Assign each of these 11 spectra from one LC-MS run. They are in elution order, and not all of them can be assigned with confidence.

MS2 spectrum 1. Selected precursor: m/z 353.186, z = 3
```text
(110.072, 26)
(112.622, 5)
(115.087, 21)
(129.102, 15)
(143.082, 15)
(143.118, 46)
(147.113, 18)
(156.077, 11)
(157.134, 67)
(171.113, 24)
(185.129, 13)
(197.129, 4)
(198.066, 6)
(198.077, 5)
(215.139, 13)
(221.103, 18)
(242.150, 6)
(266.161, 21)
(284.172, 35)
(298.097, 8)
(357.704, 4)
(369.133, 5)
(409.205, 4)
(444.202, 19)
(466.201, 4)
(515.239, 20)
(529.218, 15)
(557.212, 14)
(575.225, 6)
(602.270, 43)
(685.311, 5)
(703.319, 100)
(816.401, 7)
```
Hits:
1. VAAITSAC[+57.0215]HK (99%)
Calculated monoisotopic mass: 1056.5386 Da; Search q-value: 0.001; Precursor neutral mass: 1056.536 Da; Cleavage: one end was not made by the enzyme; Residues whose order the peaks leave open: V1-A2
What each peak is: imm(H) at 110.072 | int AA-CO at 115.087 | y1-H2O at 129.102 | int AA at 143.082 | a2 at 143.118 | y1 at 147.113 | int AI-CO at 157.134 | b2 at 171.113 | int AI at 185.129 | int IT-H2O at 197.129 | int IT at 215.139 | b3 at 242.150 | y2-H2O at 266.161 | y2 at 284.172 | int C[+57.0215]H at 298.097 | int AC[+57.0215]H at 369.133 | y3 at 444.202 | y4 at 515.239 | y5 at 602.270 | y6-H2O at 685.311 | y6 at 703.319 | y7 at 816.401

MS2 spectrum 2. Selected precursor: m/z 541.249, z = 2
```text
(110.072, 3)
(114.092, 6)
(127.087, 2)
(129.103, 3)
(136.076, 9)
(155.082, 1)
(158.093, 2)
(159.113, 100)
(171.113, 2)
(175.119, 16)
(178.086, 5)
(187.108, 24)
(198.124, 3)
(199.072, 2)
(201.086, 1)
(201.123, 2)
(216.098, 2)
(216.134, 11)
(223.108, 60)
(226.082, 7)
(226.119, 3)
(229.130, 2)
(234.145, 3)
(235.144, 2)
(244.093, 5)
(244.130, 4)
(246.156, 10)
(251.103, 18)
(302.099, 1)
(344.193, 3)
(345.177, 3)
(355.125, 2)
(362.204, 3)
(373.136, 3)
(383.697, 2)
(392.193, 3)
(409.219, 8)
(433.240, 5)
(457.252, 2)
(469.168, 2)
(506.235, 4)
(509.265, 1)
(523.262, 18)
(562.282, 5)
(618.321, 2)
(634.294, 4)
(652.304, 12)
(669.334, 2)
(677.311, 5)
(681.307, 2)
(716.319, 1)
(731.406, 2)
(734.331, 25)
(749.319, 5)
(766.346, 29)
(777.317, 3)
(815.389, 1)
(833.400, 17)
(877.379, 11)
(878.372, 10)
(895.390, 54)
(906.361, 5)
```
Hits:
1. SVENENYAR (99%)
Calculated monoisotopic mass: 1080.4836 Da; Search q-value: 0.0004; Precursor neutral mass: 1080.483 Da; Cleavage: one end was not made by the enzyme; Residues whose order the peaks leave open: S1-V2
What each peak is: imm(Y) at 136.076 | y1-NH3 at 158.093 | a2 at 159.113 | y1 at 175.119 | b2 at 187.108 | int EN-CO at 216.098 | int EN-H2O at 226.082 | y2-NH3 at 229.130 | int EN at 244.093 | y2 at 246.156 | int ENE-H2O at 355.125 | int ENE at 373.136 | y3-NH3 at 392.193 | y3 at 409.219 | y4-NH3 at 506.235 | y4 at 523.262 | y5-H2O at 634.294 | y5 at 652.304 | y6-NH3 at 749.319 | y6 at 766.346 | y7-H2O at 877.379 | y7-NH3 at 878.372 | y7 at 895.390

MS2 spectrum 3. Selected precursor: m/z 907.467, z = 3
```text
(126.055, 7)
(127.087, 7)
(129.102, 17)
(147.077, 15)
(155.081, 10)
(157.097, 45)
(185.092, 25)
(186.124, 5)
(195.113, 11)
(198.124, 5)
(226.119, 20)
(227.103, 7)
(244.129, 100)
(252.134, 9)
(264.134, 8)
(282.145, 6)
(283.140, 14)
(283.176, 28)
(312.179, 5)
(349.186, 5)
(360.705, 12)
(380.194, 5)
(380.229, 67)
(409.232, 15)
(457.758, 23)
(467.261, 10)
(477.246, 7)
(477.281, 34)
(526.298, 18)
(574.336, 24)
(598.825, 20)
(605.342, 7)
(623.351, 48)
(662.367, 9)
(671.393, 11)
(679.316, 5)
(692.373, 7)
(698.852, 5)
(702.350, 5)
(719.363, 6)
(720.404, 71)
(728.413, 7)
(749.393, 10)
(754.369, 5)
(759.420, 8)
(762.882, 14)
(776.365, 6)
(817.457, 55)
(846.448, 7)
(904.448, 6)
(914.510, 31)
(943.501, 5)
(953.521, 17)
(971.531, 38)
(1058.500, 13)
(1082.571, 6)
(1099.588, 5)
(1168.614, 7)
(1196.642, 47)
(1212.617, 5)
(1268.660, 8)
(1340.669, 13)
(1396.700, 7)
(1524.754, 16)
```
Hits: no reliable match
Precursor neutral mass: 2719.379 Da

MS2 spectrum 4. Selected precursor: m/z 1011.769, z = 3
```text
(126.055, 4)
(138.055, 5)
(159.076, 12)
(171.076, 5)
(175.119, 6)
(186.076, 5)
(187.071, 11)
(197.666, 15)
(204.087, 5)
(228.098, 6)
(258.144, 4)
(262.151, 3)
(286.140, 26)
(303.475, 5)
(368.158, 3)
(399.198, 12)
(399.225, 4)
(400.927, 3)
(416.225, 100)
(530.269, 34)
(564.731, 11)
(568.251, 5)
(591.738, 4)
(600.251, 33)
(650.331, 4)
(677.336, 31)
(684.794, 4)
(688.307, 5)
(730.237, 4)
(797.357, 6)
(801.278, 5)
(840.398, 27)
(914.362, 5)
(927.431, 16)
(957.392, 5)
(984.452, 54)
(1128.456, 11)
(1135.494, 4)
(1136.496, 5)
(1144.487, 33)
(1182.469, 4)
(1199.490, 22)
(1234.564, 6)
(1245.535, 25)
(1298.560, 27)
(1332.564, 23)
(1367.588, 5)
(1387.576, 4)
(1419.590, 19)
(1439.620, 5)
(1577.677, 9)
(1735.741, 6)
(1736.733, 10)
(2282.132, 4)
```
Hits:
1. DAVINHM[+15.9949]C[+57.0215]GNAVSAGTSSTC[+57.0215]GSYFNPGSR (99%)
Calculated monoisotopic mass: 3032.2811 Da; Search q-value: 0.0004; Precursor neutral mass: 3032.285 Da; Cleavage: one end was not made by the enzyme; Residues whose order the peaks leave open: D1-A2, N5-H6, G9-N10, S13-A14, G15-T16, P26-G27
What each peak is: a2 at 159.076 | y1 at 175.119 | b2 at 187.071 | a3 at 258.144 | y2 at 262.151 | b3 at 286.140 | y4-NH3 at 399.198 | b4 at 399.225 | y4 at 416.225 | y5 at 530.269 | b10 2+ at 564.731 | b11-NH3 2+ at 591.738 | b11 2+ at 600.251 | b6 at 650.331 | y6 at 677.336 | b7 at 797.357 | y7 at 840.398 | y8 at 927.431 | b8 at 957.392 | y9 at 984.452 | b10 at 1128.456 | b11-CH4SO at 1135.494 | b11-CH4SO M+1 at 1136.496 | y10 at 1144.487 | b11-NH3 at 1182.469 | b11 at 1199.490 | b12-CH4SO at 1234.564 | y11 at 1245.535 | b12 at 1298.560 | y12 at 1332.564 | b13-H2O at 1367.588 | y13 at 1419.590 | y15 at 1577.677 | y17 at 1735.741 | y17 M+1 at 1736.733

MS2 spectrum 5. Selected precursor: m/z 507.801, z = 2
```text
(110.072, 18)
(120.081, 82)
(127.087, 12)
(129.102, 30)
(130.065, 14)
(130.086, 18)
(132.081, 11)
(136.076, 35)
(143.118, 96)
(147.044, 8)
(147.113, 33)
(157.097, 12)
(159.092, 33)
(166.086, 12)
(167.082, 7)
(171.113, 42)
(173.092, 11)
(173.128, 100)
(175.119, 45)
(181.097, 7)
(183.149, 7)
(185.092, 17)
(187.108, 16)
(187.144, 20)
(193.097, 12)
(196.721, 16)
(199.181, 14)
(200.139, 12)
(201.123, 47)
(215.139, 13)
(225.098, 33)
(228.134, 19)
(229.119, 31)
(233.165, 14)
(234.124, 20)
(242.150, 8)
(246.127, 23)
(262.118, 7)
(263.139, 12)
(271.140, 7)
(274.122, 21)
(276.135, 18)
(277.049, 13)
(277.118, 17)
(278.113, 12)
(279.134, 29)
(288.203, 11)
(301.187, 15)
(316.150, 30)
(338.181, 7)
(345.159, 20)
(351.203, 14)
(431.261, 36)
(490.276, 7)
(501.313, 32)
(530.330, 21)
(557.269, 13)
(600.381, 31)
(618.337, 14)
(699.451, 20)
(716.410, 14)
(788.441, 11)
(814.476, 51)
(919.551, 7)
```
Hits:
1. SLDVVVNLR (99%)
Calculated monoisotopic mass: 1013.5869 Da; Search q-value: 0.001; Precursor neutral mass: 1013.587 Da; Cleavage: one end was not made by the enzyme; Residues whose order the peaks leave open: S1-L2, V6-N7
What each peak is: a2 at 173.128 | y1 at 175.119 | b2 at 201.123 | y2 at 288.203 | b3 at 316.150 | y4 at 501.313 | y5 at 600.381 | y6 at 699.451 | y7 at 814.476

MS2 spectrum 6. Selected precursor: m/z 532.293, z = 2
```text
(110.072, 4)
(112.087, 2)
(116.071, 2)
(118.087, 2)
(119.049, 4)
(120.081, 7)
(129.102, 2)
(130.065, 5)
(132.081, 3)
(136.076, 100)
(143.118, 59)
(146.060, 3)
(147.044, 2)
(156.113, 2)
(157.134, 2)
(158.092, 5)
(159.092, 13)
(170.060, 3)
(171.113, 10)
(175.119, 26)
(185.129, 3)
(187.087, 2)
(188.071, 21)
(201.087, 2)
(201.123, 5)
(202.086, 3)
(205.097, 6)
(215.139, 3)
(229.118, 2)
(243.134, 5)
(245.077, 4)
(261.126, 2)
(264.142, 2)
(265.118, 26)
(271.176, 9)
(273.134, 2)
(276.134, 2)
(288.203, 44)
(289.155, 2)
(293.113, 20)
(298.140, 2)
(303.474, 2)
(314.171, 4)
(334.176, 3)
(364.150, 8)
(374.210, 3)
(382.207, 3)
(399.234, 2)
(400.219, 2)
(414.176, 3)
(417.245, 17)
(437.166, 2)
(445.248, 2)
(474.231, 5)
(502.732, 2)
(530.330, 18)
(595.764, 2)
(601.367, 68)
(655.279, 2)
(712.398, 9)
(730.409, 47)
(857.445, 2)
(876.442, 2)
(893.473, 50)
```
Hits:
1. GIYEALELR (99%)
Calculated monoisotopic mass: 1062.5710 Da; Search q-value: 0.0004; Precursor neutral mass: 1062.571 Da; Cleavage: one end was not made by the enzyme; Residues whose order the peaks leave open: G1-I2
What each peak is: imm(R-NH3) at 112.087 | imm(Y) at 136.076 | a2 at 143.118 | int AL-CO at 157.134 | y1-NH3 at 158.092 | b2 at 171.113 | y1 at 175.119 | int AL at 185.129 | int EA at 201.087 | int LE-CO at 215.139 | int LE at 243.134 | int YE-CO at 265.118 | y2-NH3 at 271.176 | y2 at 288.203 | int YE at 293.113 | int EAL at 314.171 | b3 at 334.176 | int YEA at 364.150 | y3-H2O at 399.234 | y3-NH3 at 400.219 | y3 at 417.245 | y4 at 530.330 | y5 at 601.367 | y6-H2O at 712.398 | y6 at 730.409 | y7-NH3 at 876.442 | y7 at 893.473

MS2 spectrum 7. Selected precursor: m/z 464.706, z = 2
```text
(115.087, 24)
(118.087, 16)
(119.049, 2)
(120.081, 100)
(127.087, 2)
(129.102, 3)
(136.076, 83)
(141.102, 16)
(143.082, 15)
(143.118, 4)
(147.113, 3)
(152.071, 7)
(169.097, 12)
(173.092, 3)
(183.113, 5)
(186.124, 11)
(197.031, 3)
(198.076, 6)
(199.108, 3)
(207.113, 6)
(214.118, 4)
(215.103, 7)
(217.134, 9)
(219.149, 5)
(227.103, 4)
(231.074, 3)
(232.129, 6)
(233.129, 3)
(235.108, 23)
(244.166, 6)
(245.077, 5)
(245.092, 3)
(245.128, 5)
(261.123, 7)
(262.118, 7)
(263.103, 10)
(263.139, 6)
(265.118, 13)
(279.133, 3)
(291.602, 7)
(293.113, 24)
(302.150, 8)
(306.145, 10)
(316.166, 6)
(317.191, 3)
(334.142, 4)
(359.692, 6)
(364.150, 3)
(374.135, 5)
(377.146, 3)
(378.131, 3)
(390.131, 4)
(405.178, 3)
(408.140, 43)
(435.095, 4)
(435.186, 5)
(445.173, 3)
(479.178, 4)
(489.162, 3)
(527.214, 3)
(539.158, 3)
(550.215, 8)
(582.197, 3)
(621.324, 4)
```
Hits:
1. AAYEDFNV (80%)
Precursor neutral mass: 927.397 Da
What each peak is: a2 at 115.087 | y1 at 118.087 | imm(F) at 120.081 | imm(Y) at 136.076 | b2 at 143.082 | int AY-CO at 207.113 | y2-H2O at 214.118 | y2-NH3 at 215.103 | y2 at 232.129 | int AY at 235.108 | int ED at 245.077 | int FN at 262.118 | int DF at 263.103 | int YE-CO at 265.118 | int YE at 293.113 | b3 at 306.145 | int AYE at 364.150 | int DFN at 377.146 | int YED-H2O at 390.131 | int YED at 408.140 | b4 at 435.186 | int AYED at 479.178 | b5 at 550.215

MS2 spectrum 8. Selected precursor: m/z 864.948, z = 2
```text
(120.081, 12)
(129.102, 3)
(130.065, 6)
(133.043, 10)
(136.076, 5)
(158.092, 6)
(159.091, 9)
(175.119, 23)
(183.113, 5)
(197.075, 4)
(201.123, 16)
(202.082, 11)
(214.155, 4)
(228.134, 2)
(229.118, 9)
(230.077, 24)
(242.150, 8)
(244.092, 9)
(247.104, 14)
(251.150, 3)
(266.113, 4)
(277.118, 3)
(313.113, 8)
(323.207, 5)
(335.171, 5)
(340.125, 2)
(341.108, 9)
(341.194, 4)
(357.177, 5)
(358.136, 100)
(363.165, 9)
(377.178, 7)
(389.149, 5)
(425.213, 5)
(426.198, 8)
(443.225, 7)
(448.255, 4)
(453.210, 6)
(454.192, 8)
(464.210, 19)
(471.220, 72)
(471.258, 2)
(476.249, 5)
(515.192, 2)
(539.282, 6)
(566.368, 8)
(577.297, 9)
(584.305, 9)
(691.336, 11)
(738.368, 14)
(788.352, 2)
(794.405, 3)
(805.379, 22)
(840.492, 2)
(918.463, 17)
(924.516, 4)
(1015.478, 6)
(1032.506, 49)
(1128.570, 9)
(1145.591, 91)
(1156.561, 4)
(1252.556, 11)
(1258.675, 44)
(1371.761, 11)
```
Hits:
1. [+57.0215]-GDQLILNLNNISSDR (50%)
2. GD[+57.0215]QLILNLNNISSDR (20%)
Precursor neutral mass: 1727.881 Da
What each peak is for the first candidate: y1-NH3 at 158.092 | y1 at 175.119 | int IS-H2O at 183.113 | int IS at 201.123 | a2 at 202.082 | int QL-CO at 214.155 | int LN at 228.134 | b2 at 230.077 | int QL at 242.150 | int DQ at 244.092 | b3-H2O at 340.125 | b3-NH3 at 341.108 | int DQL at 357.177 | b3 at 358.136 | y3 at 377.178 | a4 at 443.225 | b4-H2O at 453.210 | b4-NH3 at 454.192 | y4 at 464.210 | b4 at 471.220 | y5 at 577.297 | b5 at 584.305 | y6 at 691.336 | y7-NH3 at 788.352 | b7-NH3 at 794.405 | y7 at 805.379 | y8 at 918.463 | b8 at 924.516 | y9-NH3 at 1015.478 | y9 at 1032.506 | y10-NH3 at 1128.570 | y10 at 1145.591 | y11 at 1258.675 | y12 at 1371.761

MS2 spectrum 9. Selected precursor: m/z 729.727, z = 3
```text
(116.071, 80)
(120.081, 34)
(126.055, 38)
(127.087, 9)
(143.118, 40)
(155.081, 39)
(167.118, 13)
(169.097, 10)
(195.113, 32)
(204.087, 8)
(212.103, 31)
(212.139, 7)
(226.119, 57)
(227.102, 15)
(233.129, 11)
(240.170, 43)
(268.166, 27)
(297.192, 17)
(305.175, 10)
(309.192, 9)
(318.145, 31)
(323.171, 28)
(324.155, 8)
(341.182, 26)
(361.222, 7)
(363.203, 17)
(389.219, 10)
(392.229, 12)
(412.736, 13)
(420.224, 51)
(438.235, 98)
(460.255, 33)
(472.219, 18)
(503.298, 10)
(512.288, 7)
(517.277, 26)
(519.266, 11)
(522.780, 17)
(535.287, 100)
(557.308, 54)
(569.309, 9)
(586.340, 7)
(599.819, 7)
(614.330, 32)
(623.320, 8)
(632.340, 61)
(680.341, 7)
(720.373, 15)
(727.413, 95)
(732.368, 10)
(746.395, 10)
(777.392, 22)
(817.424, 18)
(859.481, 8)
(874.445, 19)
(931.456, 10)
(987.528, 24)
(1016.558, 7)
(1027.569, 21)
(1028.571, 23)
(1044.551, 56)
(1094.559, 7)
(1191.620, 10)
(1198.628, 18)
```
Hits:
1. [+57.0215]-IPPPPPAPYGPGIFPPPPPQP (55%)
Precursor neutral mass: 2186.159 Da
What each peak is: y1 at 116.071 | imm(F) at 120.081 | int GP-CO at 127.087 | a1 at 143.118 | int GP at 155.081 | int PP-CO at 167.118 | int PA at 169.097 | int PP at 195.113 | int GPG at 212.103 | y2-H2O at 226.119 | y2-NH3 at 227.102 | a2 at 240.170 | b2 at 268.166 | int PYG at 318.145 | y3-H2O at 323.171 | y3-NH3 at 324.155 | y3 at 341.182 | int PPPA at 363.203 | int PPPP at 389.219 | y4-H2O at 420.224 | y4 at 438.235 | int PPPPA at 460.255 | int PYGPG at 472.219 | int PGIFP at 512.288 | int PPPPQ at 517.277 | y5 at 535.287 | int PPPPPA at 557.308 | int PPPPPQ at 614.330 | int PPPAPY at 623.320 | y6 at 632.340 | b7 at 727.413 | b9 at 987.528 | a10 at 1016.558 | b10 at 1044.551 | b12 at 1198.628

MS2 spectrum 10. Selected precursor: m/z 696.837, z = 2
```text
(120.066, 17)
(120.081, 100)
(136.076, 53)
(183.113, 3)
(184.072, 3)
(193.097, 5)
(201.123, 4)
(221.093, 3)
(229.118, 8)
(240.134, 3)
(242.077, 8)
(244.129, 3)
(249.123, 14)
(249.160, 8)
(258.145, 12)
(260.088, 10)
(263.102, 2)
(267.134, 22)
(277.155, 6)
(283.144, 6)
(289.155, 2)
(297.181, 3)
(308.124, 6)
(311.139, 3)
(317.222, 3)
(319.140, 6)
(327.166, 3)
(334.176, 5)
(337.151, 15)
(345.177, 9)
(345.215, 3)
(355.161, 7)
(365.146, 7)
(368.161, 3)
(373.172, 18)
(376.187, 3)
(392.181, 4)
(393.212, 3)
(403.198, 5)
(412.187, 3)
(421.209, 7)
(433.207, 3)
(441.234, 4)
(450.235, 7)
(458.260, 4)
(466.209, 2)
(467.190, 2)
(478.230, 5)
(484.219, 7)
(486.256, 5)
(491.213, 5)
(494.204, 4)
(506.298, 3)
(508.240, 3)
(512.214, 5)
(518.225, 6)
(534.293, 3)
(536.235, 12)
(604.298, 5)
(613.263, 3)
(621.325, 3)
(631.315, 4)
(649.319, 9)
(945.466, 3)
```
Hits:
1. IDSGLYLGSGYFT (99%)
Calculated monoisotopic mass: 1391.6609 Da; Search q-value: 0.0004; Precursor neutral mass: 1391.659 Da; Cleavage: one end was not made by the enzyme; Residues whose order the peaks leave open: I1-D2, S3-G4, L7-Y11
What each peak is: y1 at 120.066 | imm(F) at 120.081 | imm(Y) at 136.076 | int GY-CO at 193.097 | a2 at 201.123 | int GY at 221.093 | b2 at 229.118 | int SGL-H2O at 240.134 | int DSG-H2O at 242.077 | y2-H2O at 249.123 | int LY-CO at 249.160 | int SGL at 258.145 | int DSG at 260.088 | y2 at 267.134 | int LY at 277.155 | int YF-CO at 283.144 | int SGY at 308.124 | int YF at 311.139 | int GLY at 334.176 | a4 at 345.177 | b4-H2O at 355.161 | int GSGY at 365.146 | int GYF at 368.161 | b4 at 373.172 | y3-H2O at 412.187 | int SGLY at 421.209 | a5 at 458.260 | b5 at 486.256 | y6-H2O at 613.263 | a6 at 621.325 | b6-H2O at 631.315 | b6 at 649.319 | b10-H2O at 945.466

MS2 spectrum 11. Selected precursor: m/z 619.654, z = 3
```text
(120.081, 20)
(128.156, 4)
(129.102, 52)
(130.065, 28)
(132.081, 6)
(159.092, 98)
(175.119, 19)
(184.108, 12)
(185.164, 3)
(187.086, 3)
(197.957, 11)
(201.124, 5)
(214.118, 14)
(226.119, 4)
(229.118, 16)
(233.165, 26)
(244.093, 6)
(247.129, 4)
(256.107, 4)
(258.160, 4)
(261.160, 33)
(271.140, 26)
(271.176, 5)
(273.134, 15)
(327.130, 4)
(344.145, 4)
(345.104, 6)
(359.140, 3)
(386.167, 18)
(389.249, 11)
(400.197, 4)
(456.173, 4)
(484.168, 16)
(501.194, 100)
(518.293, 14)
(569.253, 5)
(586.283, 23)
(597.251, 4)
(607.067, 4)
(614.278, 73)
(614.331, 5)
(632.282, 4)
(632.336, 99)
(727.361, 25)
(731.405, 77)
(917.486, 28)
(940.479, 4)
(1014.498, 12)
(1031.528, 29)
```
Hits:
1. [+57.0215]-VNDDIIVNWVNETLR (75%)
Precursor neutral mass: 1855.940 Da
What each peak is: a1 at 129.102 | imm(W) at 159.092 | y1 at 175.119 | int DI-CO at 201.124 | int VN at 214.118 | int DI at 229.118 | int NE at 244.093 | b2 at 271.140 | y2-NH3 at 271.176 | int DDI at 344.145 | int NDD at 345.104 | b3 at 386.167 | y3 at 389.249 | int VNW at 400.197 | b4-NH3 at 484.168 | b4 at 501.194 | y4 at 518.293 | a5 at 586.283 | b5-NH3 at 597.251 | b5 at 614.278 | y5-H2O at 614.331 | y5 at 632.336 | b6 at 727.361 | y6 at 731.405 | y7 at 917.486 | b8 at 940.479 | y8-NH3 at 1014.498 | y8 at 1031.528

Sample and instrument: Organism: Homo sapiens. The sample: material: sputum. Digested with trypsin. The instrument in this experiment was Q Exactive HF.